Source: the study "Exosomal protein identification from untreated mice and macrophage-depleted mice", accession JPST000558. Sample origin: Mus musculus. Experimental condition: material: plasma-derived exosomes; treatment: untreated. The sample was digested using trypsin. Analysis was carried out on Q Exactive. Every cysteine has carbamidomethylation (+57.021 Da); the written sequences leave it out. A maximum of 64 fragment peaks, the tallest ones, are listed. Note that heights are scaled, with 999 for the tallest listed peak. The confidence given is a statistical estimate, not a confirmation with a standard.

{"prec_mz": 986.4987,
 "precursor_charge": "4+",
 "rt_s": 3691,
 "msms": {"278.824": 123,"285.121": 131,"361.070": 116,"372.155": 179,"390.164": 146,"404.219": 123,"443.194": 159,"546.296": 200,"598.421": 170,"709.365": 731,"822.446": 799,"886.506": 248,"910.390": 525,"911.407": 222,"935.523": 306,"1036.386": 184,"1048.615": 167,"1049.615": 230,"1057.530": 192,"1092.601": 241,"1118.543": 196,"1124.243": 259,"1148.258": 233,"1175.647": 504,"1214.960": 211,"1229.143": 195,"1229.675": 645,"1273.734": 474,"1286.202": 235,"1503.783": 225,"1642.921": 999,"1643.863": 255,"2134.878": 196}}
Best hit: SSQSLANSYGNTYLSWYLHKPGQSPQLLIYGISNR, probability 0.90
PTMs: none
Molecular formula: C178H268N48O54
Calculated monoisotopic mass: 3941.9701 Da
Explained intensity: 47%
Bonds covered: 10 of 34
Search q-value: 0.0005
Protein: Immunoglobulin kappa chain variable 1-88 (Igkv1-88, A0A140T8N1)
Measured neutral mass: 3941.966 Da
Residues the ladder does not order: S1-S4, L5-L14, S15-W16, Y17-K20, P21-S24, P25-Q26, G31-R35
Marked peaks: 1642.92 = y15; 822.45 = y7; 709.37 = y6; 1273.73 = y11; 935.52 = y8; 1092.60 = y19++; 546.30 = y5; 1229.14 = y21++; 372.16 = b4-H2O; 1048.62 = y9; 390.16 = b4; 285.12 = b3-H2O